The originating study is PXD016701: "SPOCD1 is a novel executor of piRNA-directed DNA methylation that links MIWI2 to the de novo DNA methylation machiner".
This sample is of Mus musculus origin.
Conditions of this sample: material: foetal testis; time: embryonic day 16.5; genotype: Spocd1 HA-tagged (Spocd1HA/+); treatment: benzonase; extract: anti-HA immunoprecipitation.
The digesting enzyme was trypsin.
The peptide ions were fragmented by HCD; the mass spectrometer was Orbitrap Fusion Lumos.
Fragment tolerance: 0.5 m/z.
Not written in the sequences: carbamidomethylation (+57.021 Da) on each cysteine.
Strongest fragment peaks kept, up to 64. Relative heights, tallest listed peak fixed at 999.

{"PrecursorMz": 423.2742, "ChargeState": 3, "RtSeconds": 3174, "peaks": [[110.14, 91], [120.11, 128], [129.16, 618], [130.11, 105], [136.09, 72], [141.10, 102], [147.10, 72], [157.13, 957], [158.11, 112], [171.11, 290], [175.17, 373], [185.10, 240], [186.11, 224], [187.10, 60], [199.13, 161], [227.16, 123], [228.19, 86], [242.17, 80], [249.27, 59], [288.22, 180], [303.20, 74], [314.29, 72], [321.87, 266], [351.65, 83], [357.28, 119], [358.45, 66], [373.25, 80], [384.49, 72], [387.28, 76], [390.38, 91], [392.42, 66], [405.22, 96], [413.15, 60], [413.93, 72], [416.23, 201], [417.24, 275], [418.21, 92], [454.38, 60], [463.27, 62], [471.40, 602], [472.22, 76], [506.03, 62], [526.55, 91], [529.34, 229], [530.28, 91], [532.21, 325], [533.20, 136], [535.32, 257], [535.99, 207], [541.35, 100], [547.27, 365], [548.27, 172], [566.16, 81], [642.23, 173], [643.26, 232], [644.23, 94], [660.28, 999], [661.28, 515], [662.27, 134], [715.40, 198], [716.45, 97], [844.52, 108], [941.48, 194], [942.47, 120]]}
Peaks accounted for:
m/z 157.13: y1-H2O
m/z 171.11: a2
m/z 175.17: y1
m/z 199.13: b2
m/z 303.20: y2
m/z 390.38: y10^3
m/z 413.93: y7-H2O^2
m/z 416.23: y3
m/z 417.24: precursor-H2O^3
m/z 471.40: y8^2
m/z 529.34: y4
m/z 530.28: y4 isotope
m/z 535.32: y9^2 or b5-H2O
m/z 547.27: b10^2
m/z 715.40: y6
m/z 716.45: y6 isotope
m/z 844.52: y7
m/z 941.48: y8
m/z 942.47: y8 isotope
Putative IDs:
* VVKPESVLIKR - 0.99
Mods: none
Chemical formula: C58H106N16O15
Monoisotopic mass: 1266.8024 Da
Precursor error: -1.2 ppm
Explained intensity: 40%
Protein: Symplekin (Sympk, Q80X82)
Protein's organism: Mus musculus
Observed mass: 1266.801 Da
Order taken from the database: S6-V7